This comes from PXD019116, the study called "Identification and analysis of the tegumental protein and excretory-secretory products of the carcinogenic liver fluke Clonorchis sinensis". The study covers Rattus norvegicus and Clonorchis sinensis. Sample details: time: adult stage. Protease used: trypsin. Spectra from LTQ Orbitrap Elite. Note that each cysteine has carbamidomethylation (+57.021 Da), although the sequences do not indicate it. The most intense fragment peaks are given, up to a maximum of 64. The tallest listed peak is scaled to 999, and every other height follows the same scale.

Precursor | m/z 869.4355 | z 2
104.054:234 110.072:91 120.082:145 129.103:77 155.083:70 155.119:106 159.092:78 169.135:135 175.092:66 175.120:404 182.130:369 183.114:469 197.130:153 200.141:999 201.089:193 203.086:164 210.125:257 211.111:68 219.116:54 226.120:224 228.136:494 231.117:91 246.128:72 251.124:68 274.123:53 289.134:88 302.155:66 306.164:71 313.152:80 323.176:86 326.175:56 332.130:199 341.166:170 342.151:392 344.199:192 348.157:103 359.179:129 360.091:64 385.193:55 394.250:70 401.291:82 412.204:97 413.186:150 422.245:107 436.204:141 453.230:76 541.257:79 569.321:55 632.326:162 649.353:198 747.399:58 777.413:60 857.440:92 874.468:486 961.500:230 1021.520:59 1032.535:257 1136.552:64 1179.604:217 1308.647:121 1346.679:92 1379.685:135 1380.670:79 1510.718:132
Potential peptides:
1. QVMAEFASPGAPVFMR (99%)
Modified residues: none
Formula: C78H120N20O21S2
Matched intensity: 78%
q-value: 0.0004
Source protein: Cytidine deaminase (CLF_102855, G7YN75)
Protein's organism: Clonorchis sinensis
Order taken from the database: Q1-V2, G10-A11, P12-V13
Peaks accounted for: 175.120: y1 | 306.164: y2 | 453.230: y3 | 649.353: y5 | 777.413: y7 | 874.468: y8 | 961.500: y9 | 1032.535: y10 | 1179.604: y11 | 1308.647: y12 | 1379.685: y13 | 1510.718: y14 | 228.136: b2 | 359.179: b3 | 289.134: y2-NH3 | 436.204: y3-NH3 | 632.326: y5-NH3 | 857.440: y8-NH3 | 210.125: b2-H2O | 211.111: b2-NH3 | 341.166: b3-H2O | 342.151: b3-NH3 | 412.204: b4-H2O | 413.186: b4-NH3 | 200.141: a2 | 155.083: int(PG) | 169.135: int(PV-CO) | 175.092: int(MA-CO) | 197.130: int(PV) | 201.089: int(AE) | 203.086: int(MA) | 219.116: int(FA) | 226.120: int(PGA) | 231.117: int(VM) | 302.155: int(VMA) | 313.152: int(ASPG) | 323.176: int(PGAP) | 332.130: int(MAE) | 344.199: int(PVF) | 348.157: int(AEF) | 422.245: int(PGAPV) | 104.054: imm M | 120.082: imm F